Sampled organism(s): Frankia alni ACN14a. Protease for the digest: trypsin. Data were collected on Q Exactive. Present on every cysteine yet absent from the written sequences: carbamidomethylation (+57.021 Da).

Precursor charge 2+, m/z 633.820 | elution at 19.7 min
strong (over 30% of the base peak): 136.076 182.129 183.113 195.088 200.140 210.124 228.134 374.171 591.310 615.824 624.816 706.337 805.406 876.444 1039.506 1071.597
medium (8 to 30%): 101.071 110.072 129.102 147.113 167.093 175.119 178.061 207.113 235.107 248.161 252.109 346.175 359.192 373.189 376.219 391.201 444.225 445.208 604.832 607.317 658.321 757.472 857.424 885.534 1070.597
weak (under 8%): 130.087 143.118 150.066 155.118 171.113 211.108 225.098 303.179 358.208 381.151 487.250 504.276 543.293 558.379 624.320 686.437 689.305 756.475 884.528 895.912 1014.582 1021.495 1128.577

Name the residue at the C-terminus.
Lysine [K].

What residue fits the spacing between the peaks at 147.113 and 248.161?
Peak-to-peak difference 101.048; matches threonine (T), residue mass 101.048.

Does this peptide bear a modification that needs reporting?
No, none to report.

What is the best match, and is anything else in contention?
QVYAVDSQQTK
ID confidence: very high
Not ruled out: none

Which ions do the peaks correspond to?
101.071 a1, 129.102 y1-H2O, 130.087 y1-NH3, 136.076 immonium Y, 143.118 int(AV-CO), 147.113 y1, 171.113 int(AV), 200.140 a2, 207.113 int(YA-CO), 210.124 b2-H2O, 211.108 b2-NH3, 228.134 b2, 235.107 int(YA), 248.161 y2, 358.208 y3-H2O, 359.192 y3-NH3, 373.189 b3-H2O, 374.171 b3-NH3, 376.219 y3, 391.201 b3, 444.225 b4-H2O, 445.208 b4-NH3, 487.250 y4-NH3, 504.276 y4, 543.293 b5-H2O, 591.310 y5, 624.816 precursor-H2O(2+), 658.321 b6-H2O, 689.305 y6-NH3, 706.337 y6, 805.406 y7, 876.444 y8, 1021.495 y9-H2O, 1039.506 y9
Probable co-eluting peptide: GHGEQAQAVLVR/2 at m/z 632.84, with 175.119 y1, 195.088 b2, 252.109 b3, 381.151 b4, 756.475 y7, 884.528 y8, 1070.597 y10